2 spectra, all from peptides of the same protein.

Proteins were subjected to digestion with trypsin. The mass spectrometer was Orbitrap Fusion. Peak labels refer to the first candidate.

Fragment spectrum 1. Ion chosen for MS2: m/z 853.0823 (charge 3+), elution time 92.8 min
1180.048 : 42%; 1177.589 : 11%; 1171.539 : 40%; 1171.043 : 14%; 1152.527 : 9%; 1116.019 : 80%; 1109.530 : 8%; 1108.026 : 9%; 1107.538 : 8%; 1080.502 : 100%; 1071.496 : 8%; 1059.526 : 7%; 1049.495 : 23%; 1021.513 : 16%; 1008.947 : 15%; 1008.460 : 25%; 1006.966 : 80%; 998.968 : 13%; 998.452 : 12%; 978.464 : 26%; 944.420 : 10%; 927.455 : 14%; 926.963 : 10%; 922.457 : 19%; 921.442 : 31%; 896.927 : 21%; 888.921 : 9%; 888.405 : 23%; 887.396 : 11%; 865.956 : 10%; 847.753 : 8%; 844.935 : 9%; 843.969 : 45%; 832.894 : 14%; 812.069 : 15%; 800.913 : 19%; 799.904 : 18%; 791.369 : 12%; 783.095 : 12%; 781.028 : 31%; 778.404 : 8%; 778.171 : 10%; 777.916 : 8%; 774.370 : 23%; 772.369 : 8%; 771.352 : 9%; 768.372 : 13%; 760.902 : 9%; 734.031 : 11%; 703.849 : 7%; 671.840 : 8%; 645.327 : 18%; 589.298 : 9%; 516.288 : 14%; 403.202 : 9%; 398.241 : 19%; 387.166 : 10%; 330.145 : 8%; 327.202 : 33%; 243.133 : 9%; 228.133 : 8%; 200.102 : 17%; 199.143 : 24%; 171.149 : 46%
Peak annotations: 403.202 is y3 +NNR; 516.288 is y4 +I; 645.327 is y5 +E; 774.370 is y6 +E; 921.442 is y7 +F; 1049.495 is y8 +Q; 1177.589 is y9 +K; 589.298 is y9²⁺; 703.849 is y11²⁺ +TQ; 768.372 is y12²⁺ +E; 832.894 is y13²⁺ +E; 896.927 is y14²⁺ +Q; 978.464 is y15²⁺ +Y; 1006.966 is y16²⁺ +G; 1080.502 is y17²⁺ +F; 1116.019 is y18²⁺ +A; 1180.048 is y19²⁺ +Q; 199.143 is b2 +VV; 327.202 is b3 +Q; 398.241 is b4 +A; 888.405 is y14-NH3²⁺; 998.452 is y16-NH3²⁺; 1071.496 is y17-H2O²⁺; 1171.043 is y19-H2O²⁺; 1171.539 is y19-NH3²⁺; 171.149 is a2; 200.102 is int. QA; 228.133 is int. VQ; 243.133 is int. EI
Top hit: VVQAFGYQEETQKQFEEINNR 99%

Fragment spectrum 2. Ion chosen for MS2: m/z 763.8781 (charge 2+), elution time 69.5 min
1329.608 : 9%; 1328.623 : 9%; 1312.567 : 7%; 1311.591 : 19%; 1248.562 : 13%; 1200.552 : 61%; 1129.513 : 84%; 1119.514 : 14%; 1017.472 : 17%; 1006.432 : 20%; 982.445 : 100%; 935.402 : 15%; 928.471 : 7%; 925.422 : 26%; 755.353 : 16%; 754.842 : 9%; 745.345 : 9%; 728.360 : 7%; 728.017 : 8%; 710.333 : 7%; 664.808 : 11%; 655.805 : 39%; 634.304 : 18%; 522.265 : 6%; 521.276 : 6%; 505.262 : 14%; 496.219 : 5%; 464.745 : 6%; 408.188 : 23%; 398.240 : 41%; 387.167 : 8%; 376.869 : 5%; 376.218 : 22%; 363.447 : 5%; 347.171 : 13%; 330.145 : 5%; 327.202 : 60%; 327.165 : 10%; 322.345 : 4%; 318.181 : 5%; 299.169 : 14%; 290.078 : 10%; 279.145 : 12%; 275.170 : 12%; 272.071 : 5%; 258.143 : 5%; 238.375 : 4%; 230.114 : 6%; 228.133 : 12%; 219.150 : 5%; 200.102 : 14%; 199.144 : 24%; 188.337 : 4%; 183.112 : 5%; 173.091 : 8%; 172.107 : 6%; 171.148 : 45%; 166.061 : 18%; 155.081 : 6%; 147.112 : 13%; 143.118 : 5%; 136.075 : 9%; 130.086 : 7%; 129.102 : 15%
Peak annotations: 147.112 is y1 +K; 275.170 is y2 +Q; 376.218 is y3 +T; 505.262 is y4 +E; 634.304 is y5 +E; 925.422 is y7 +YQ; 982.445 is y8 +G; 1129.513 is y9 +F; 1200.552 is y10 +A; 664.808 is y11²⁺ +Q; 199.144 is b2 +VV; 327.202 is b3 +Q; 398.240 is b4 +A; 129.102 is y1-H2O; 130.086 is y1-NH3; 258.143 is y2-NH3; 1311.591 is y11-NH3; 655.805 is y11-H2O²⁺; 171.148 is a2; 172.107 is int. QA-CO; 200.102 is int. QA; 228.133 is int. VQ; 230.114 is int. TQ; 299.169 is int. VQA; 347.171 is int. QAF; 496.219 is int. FGYQ; 136.075 is imm Y
Top hit: VVQAFGYQEETQK 99%

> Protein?
ABC transporter ATP-binding protein (WMQ36_29865, A0ABV1DFN7, Enterocloster hominis).

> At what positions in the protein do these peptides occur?
VVQAFGYQEETQK (225-237), VVQAFGYQEETQKQFEEINNR (225-245).

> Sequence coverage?
covered=21; length=391 residues; coverage=5%